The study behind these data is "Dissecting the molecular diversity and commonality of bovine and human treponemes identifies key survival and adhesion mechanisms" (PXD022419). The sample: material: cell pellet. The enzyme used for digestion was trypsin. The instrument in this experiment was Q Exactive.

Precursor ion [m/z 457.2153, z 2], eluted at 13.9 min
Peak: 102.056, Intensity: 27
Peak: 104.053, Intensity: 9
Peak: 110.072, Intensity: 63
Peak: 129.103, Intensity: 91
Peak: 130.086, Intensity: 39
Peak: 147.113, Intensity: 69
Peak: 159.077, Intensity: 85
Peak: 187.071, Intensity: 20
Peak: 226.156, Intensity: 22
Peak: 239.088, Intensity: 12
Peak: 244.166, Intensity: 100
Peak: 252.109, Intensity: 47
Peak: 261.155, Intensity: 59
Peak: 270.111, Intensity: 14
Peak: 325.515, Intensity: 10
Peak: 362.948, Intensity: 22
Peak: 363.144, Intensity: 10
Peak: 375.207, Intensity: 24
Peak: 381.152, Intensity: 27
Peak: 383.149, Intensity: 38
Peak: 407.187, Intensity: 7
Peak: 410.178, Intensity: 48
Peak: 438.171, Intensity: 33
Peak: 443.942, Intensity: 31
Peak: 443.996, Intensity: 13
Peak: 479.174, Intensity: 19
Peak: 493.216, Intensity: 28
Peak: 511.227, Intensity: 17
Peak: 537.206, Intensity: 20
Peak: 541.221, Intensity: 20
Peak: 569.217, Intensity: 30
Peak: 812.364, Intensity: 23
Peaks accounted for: [(147.113, "y1"), (244.166, "y2"), (375.207, "y3"), (812.364, "y7"), (159.077, "b2"), (270.111, "b5++"), (129.103, "y1-H2O"), (130.086, "y1-NH3"), (226.156, "y2-H2O"), (363.144, "internal ENH-H2O"), (381.152, "internal ENH"), (383.149, "internal NHM"), (438.171, "internal GENH"), (102.056, "imm. E"), (104.053, "imm. M"), (110.072, "imm. H")]
Candidates, best first:
#1 TGENHMPK 99%
Molecular formula: C37H60N12O13S
Precursor mass error: +4.0 ppm
Cleavages seen: 5 of 7
Protein match: Tyrosine phenol-lyase (tpl, A0A0B7GY79)
Residues: 398-405
Measured neutral mass: 912.416 Da
Stretches of unproven order: E3-H5